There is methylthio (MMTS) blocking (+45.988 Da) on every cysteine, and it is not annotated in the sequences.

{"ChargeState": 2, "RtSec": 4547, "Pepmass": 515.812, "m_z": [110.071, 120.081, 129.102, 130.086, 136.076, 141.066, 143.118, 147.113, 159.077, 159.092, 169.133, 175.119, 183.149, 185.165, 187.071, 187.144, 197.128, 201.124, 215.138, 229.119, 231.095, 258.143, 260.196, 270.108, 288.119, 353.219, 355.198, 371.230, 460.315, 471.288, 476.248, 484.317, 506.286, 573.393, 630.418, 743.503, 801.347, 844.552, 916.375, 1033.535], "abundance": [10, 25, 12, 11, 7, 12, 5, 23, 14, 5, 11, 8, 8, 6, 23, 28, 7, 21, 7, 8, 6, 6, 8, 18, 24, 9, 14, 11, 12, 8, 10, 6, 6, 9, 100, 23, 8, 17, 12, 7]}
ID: ADTIRTLIK
Est. probability: 0.85
Competing matches: other (0.15)
Elemental formula: C45H83N13O14 | Monoisotopic mass: 1029.6182 Da | Explained intensity: 57% | Cleavages seen: 5 of 8 | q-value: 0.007 | Protein's organism: Rattus norvegicus
Ions assigned: [(129.10, "y1-H2O"), (130.09, "y1-NH3"), (147.11, "y1"), (159.08, "a2"), (187.07, "b2"), (187.14, "int(TI-CO)"), (197.13, "int(TI-H2O)"), (215.14, "int(TI)"), (260.20, "y2"), (270.11, "b3-H2O"), (288.12, "b3"), (471.29, "y8-H2O 2+"), (630.42, "y5"), (743.50, "y6"), (844.55, "y7")]

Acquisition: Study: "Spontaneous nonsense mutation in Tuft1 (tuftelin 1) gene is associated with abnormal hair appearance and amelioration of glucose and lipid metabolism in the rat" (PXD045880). The specimen is from Rattus norvegicus. Sample details: strain: BXH6 recombinant inbred; material: liver; genotype: Tuft1 nonsense mutant. Enzyme: trypsin. Fragmentation: HCD; instrument: Orbitrap Exploris 480.